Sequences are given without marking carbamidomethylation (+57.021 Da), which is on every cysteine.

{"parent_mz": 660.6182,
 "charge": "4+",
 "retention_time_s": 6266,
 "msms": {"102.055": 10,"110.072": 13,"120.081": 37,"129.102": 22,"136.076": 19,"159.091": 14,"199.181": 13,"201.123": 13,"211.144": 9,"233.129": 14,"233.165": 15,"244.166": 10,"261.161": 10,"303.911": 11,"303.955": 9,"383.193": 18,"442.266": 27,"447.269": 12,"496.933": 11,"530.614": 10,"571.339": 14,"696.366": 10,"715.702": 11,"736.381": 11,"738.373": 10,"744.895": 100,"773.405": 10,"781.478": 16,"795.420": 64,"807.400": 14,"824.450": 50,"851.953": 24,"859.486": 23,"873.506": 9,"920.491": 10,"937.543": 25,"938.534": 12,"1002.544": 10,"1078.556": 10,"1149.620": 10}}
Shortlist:
- DKVVPVADIITPNQFEAELLSGRK: fairly high, 90%
Mods: none | Molecular formula: C118H195N31O37 | Mass error: +4.0 ppm | Intensity explained: 67% | Bond coverage: 10 of 23 | Species: Mus musculus | Residues the ladder does not order: D1-V4, P5-D8, N13-Q14, A17-L20, S21-K24
Annotated peaks:
102.055	E immonium
120.081	F immonium
129.102	y1-H2O
201.123	int LS
261.161	b5-H2O++
383.193	int PVAD
442.266	b4
447.269	y4
496.933	y13+++
530.614	y14+++
696.366	y12++
736.381	y13-NH3++
744.895	y13++
795.420	y14++
824.450	b8
851.953	y15++
873.506	y8
920.491	b9-NH3
937.543	b9
1002.544	y9
1149.620	y10

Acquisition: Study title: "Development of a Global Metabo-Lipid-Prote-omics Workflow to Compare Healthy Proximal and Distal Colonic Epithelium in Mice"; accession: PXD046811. Species sampled: Mus musculus. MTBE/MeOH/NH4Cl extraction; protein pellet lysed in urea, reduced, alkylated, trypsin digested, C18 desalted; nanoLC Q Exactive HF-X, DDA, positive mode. Experimental condition: genotype: wild type; health: healthy. Digestion enzyme: trypsin. The measurements used Q Exactive HF-X as the mass spectrometer and HCD for fragmentation.